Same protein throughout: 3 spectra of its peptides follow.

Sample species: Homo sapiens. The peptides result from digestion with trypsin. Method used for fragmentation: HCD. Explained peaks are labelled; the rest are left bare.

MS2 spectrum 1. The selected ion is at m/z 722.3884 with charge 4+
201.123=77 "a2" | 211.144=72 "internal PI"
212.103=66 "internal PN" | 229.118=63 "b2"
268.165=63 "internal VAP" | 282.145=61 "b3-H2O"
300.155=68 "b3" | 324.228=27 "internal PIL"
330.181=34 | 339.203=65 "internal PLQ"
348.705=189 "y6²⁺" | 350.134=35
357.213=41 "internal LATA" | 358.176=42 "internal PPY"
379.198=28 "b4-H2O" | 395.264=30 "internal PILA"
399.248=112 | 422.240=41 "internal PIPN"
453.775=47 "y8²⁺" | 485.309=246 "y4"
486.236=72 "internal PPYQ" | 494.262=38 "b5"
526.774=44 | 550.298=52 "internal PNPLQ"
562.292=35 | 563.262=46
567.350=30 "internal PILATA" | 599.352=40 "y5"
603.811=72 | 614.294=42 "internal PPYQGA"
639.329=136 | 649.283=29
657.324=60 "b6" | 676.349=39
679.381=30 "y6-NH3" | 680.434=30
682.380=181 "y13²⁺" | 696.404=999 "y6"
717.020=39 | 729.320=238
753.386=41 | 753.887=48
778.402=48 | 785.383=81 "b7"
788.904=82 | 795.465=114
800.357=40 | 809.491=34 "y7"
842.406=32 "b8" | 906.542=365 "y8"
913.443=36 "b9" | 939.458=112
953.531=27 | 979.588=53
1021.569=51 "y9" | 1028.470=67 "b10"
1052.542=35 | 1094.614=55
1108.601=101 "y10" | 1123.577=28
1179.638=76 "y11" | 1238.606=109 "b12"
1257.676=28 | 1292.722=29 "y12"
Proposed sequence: EVAPPYQGADPILATALASDPIPNPLQK
ID confidence: high, 99%

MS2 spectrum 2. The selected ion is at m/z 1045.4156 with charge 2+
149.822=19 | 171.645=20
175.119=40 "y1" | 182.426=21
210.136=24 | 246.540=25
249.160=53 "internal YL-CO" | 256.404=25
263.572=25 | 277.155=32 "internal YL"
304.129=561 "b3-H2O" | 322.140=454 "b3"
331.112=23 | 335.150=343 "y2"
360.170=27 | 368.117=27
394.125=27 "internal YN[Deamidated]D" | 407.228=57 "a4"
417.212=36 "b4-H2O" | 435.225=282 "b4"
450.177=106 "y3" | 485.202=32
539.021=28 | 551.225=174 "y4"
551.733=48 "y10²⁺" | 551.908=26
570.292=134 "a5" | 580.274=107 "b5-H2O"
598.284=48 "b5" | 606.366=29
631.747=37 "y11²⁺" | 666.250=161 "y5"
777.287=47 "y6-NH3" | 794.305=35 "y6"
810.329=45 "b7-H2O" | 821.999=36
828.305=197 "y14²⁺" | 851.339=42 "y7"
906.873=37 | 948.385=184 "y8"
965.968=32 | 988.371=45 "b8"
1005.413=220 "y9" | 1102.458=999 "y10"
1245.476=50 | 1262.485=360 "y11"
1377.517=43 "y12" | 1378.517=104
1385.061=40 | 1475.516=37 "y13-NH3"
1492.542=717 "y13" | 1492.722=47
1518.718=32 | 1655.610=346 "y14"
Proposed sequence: GTYLYN[Deamidated]DC[Carbamidomethyl]PGPGQDTDC[Carbamidomethyl]R
ID confidence: high, 99%

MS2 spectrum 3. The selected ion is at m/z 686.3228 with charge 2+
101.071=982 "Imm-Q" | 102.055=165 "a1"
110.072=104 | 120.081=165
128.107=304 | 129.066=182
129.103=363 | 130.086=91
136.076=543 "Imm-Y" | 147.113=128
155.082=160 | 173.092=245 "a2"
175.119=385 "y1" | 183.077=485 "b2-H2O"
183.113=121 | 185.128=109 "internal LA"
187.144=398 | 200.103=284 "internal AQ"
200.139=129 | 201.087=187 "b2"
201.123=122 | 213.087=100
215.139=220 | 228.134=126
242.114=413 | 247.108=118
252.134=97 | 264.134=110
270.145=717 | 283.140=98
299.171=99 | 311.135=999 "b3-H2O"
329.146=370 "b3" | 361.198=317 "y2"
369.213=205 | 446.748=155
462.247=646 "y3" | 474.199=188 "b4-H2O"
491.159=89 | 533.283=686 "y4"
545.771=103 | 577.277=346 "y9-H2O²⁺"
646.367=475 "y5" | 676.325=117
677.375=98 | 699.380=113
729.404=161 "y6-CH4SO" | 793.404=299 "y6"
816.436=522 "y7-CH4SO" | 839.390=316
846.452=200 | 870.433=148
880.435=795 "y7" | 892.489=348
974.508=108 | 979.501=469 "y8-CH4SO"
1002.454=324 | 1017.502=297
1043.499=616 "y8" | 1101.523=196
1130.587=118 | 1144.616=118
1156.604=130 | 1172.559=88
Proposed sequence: EAQYSM[Oxidation]LATWR
ID confidence: high, 99%

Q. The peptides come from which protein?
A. Tumor necrosis factor receptor superfamily member 1A (TNFRSF1A, P19438).

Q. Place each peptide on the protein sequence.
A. GTYLYNDCPGPGQDTDCR (65-82), EVAPPYQGADPILATALASDPIPNPLQK (313-340), EAQYSMLATWR (398-408).

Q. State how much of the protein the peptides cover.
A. They cover 13% of the protein, 57 of its 455 residues.